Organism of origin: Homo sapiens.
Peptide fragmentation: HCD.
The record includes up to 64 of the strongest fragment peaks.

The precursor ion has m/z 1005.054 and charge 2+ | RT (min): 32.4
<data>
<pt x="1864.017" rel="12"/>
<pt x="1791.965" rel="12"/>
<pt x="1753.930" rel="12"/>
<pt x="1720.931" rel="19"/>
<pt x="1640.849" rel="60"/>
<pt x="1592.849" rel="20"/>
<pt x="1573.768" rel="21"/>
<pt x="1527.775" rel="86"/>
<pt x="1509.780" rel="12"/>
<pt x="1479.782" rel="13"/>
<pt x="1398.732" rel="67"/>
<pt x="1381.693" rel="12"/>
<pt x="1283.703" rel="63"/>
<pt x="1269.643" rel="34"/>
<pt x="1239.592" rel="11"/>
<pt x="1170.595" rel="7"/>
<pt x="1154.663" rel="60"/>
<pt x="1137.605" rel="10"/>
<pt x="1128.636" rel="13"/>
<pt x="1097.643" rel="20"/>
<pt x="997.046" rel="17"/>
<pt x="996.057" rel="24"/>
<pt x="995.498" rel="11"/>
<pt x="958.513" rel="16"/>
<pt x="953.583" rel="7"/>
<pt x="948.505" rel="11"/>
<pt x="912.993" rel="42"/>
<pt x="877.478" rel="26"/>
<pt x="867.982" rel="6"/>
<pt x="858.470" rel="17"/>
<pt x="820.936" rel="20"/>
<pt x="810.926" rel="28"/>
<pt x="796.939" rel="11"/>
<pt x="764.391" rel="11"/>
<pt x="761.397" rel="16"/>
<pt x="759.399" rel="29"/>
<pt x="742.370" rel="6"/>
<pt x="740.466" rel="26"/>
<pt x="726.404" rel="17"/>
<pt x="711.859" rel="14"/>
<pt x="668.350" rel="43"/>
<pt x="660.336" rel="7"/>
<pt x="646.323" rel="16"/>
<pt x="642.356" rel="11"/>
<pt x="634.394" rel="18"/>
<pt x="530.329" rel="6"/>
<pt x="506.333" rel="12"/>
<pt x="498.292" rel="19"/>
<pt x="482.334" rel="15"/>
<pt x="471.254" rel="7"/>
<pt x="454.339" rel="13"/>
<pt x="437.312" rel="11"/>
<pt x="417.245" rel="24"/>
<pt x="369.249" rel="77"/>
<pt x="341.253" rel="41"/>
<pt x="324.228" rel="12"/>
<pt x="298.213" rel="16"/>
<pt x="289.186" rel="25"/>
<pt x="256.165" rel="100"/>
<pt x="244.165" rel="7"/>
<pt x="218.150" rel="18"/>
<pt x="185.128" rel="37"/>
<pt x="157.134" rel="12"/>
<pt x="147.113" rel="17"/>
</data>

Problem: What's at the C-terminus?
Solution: Lysine, written K.

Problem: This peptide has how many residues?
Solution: The peptide has 20 residues.

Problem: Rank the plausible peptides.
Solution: LAALLEDEGGSGRPLLQAAK, 0.99

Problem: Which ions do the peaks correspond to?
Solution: 147.113 y1+ +K | 218.150 y2+ +A | 289.186 y3+ +A | 417.245 y4+ +Q | 530.329 y5+ +L | 740.466 y7+ +PL | 953.583 y9+ +GR | 1097.643 y11+ +GS | 1154.663 y12+ +G | 1283.703 y13+ +E | 642.356 y13++ | 1398.732 y14+ +D | 1527.775 y15+ +E | 764.391 y15++ | 1640.849 y16+ +L | 820.936 y16++ | 1753.930 y17+ +L | 877.478 y17++ | 912.993 y18++ +A | 948.505 y19++ +A | 185.128 b2+ +LA | 256.165 b3+ +A | 369.249 b4+ +L | 482.334 b5+ +L | 726.404 b7+ +ED | 1269.643 b13+ | 1479.782 b15+ +PL | 1592.849 b16+ +L | 796.939 b16++ | 1720.931 b17+ +Q | 1791.965 b18+ +A | 1381.693 y14-NH3+ | 157.134 a2+ | 341.253 a4+ | 454.339 a5+ | 996.057 prec-H2O++ | 298.213 int ALL | 324.228 int PLL

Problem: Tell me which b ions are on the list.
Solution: b2, b3, b4, b5, b7, b13, b15, b16, b17 and b18.

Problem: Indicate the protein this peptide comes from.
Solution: Talin-1 (TLN1, Q9Y490), residues 594 to 613.